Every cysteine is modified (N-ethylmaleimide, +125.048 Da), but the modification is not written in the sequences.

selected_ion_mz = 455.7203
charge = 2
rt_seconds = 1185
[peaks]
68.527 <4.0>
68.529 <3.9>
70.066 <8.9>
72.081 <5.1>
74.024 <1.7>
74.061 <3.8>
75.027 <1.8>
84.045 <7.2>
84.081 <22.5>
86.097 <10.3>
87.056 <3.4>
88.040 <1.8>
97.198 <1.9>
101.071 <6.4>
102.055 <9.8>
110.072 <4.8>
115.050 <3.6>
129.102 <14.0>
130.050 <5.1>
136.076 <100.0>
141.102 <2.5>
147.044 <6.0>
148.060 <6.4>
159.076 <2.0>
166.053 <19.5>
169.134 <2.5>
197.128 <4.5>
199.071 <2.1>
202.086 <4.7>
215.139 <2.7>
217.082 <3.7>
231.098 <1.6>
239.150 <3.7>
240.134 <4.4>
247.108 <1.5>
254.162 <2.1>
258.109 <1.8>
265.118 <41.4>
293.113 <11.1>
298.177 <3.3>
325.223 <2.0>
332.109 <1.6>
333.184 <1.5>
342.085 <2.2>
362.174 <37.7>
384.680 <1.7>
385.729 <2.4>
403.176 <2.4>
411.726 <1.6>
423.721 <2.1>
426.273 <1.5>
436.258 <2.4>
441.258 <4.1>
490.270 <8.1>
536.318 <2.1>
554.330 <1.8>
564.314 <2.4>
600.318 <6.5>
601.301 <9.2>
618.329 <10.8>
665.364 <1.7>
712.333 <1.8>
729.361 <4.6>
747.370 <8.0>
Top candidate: YEQKPVM(+15.99), very strong
Elemental formula: C40H63N9O13S
Matched intensity: 71%
Backbone bonds with an ion: 6 of 6
Measured neutral mass: 909.426 Da
Termini: one end was not made by the enzyme
Residues the ladder does not order: none
Annotation: 166.053 = y1; 265.118 = y2; 362.174 = y3; 490.270 = y4; 618.329 = y5; 747.370 = y6; 293.113 = b2; 298.177 = y3-64; 426.273 = y4-64; 554.330 = y5-64; 601.301 = y5-17; 729.361 = y6-18; 423.721 = parent-64(2+); 169.134 = internal-PV-28; 197.128 = internal-PV; 258.109 = internal-EQ; 325.223 = internal-KPV; 70.066 = P immonium; 72.081 = V immonium; 84.045 = E-18 immonium; 84.081 = K-17 immonium; 101.071 = Q immonium; 102.055 = E immonium; 136.076 = Y immonium

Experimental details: Material from Caenorhabditis elegans was analysed. Recorded for this sample: material: whole worms; genotype: wild type; time: day 5 of adulthood; extract: diGly (K-ε-GG) peptide enrichment; treatment: rpn-6 RNAi. The protease here was trypsin. Fragment spectra were generated by HCD and measured on Q Exactive HF.